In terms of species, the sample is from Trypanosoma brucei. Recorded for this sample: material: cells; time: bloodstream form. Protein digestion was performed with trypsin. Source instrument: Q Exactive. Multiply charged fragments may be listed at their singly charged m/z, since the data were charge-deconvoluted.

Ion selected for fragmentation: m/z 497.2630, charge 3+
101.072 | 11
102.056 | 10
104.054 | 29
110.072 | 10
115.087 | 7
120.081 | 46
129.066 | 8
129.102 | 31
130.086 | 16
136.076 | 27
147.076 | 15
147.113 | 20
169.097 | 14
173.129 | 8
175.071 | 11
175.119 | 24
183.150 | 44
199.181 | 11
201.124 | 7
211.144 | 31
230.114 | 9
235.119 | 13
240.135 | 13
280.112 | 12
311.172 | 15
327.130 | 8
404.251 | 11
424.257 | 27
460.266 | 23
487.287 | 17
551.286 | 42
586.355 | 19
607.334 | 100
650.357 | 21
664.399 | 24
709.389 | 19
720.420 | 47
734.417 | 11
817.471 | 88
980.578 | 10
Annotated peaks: 147.113: y1+ +K, 404.251: y4+ +ASV, 551.286: y5+ +M[Oxidation], 650.357: y6+ +V, 211.144: b2+ +LP, 424.257: b5+ +AAA, 709.389: b8+ +LGD, 129.102: y1-H2O+, 130.086: y1-NH3+, 487.287: y5-CH4SO+, 586.355: y6-CH4SO+, 183.150: a2+, 240.135: internal-PAA, 311.172: internal-PAAA, 104.054: Imm-M
Assignment: LPAAALGDMVM[Oxidation]ASVK [99%]
Modified residues: oxidation on M11
Calculated mass: 1488.7680 Da
Error: -0.6 ppm
Intensity explained: 39%
Cleavages seen: 7 of 14
Residues whose order the peaks leave open: L1-P2, L6-D8, A12-V14